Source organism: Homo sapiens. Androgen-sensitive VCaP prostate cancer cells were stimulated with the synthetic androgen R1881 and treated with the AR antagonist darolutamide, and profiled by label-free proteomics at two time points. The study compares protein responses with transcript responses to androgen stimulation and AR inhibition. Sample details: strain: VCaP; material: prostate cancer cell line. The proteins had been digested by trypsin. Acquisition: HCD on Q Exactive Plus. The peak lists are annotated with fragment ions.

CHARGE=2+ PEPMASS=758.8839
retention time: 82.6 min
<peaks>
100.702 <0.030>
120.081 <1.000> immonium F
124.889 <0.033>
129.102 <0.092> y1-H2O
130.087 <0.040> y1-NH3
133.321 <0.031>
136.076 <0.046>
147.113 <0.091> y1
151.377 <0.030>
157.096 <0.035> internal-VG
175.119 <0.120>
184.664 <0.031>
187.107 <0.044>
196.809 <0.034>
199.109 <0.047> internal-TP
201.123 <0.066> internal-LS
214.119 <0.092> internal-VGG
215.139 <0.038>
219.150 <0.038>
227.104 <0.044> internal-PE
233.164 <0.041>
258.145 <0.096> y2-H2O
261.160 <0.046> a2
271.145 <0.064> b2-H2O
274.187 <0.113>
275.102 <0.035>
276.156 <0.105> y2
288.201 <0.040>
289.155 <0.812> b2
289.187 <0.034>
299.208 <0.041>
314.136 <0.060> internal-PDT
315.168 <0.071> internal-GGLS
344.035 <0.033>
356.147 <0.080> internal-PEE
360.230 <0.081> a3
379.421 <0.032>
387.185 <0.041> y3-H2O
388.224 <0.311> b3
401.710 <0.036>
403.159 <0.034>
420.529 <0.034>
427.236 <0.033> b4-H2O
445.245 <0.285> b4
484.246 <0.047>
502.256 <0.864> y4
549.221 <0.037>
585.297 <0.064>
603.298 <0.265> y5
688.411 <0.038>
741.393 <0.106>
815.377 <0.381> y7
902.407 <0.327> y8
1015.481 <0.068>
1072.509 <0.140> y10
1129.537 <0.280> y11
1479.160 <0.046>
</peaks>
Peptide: [Formyl]-IFVGGLSPDTPEEK - 90%
Formula: C68H105N15O24; Explained intensity: 81%; Bond coverage: 9 of 13; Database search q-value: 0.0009; Source protein: Heterogeneous nuclear ribonucleoprotein D0 (HNRNPD, Q14103); Position in protein: 184-197; Taxon: Homo sapiens; Stretches of unproven order: I1-F2, G5-L6, P8-D9, P11-E12